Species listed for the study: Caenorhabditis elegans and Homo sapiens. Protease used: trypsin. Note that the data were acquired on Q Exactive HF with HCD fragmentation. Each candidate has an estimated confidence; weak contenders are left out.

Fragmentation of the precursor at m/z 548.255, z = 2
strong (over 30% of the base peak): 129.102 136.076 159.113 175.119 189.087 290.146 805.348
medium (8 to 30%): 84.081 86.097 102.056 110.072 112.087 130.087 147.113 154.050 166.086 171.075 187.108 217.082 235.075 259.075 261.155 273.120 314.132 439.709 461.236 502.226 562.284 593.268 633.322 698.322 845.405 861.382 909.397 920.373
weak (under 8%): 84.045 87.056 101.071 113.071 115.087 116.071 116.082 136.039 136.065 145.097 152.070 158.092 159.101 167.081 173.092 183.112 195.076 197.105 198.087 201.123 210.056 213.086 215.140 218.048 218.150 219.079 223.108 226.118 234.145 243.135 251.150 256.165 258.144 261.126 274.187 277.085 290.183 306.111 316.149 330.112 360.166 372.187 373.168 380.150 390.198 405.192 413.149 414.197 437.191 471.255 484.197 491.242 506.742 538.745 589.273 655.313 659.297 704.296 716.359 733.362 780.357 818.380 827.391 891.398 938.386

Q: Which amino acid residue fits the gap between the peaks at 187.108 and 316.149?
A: The spacing of 129.041 matches glutamate (E), whose residue mass is 129.043.

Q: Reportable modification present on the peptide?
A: Yes, record oxidation on M4.

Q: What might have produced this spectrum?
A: SVEM[+15.9949]ATAENK (prob. 99%)

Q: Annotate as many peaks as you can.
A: 147.11 y1 +K | 261.16 y2 +N | 390.20 y3 +E | 461.24 y4 +A | 562.28 y5 +T | 633.32 y6 +A | 780.36 y7 +M[+15.9949] | 909.40 y8 +E | 187.11 b2 +SV | 316.15 b3 +E | 129.10 y1-18 | 130.09 y1-17 | 372.19 y3-18 | 373.17 y3-17 | 716.36 y7-64 | 845.41 y8-64 | 891.40 y8-18 | 159.11 a2 | 84.05 imm. E-18 | 84.08 imm. K-17 | 87.06 imm. N | 102.06 imm. E

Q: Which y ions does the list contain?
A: y1, y2, y3, y4, y5, y6, y7 and y8.

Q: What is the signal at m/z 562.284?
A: m/z 562.284: y5, the last 5 residues (TAENK), charge 1+.

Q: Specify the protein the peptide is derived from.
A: Conserved Cysteine/Glycine domain protein (ccg-1, Q9NA39, Caenorhabditis elegans), residues 68 to 77.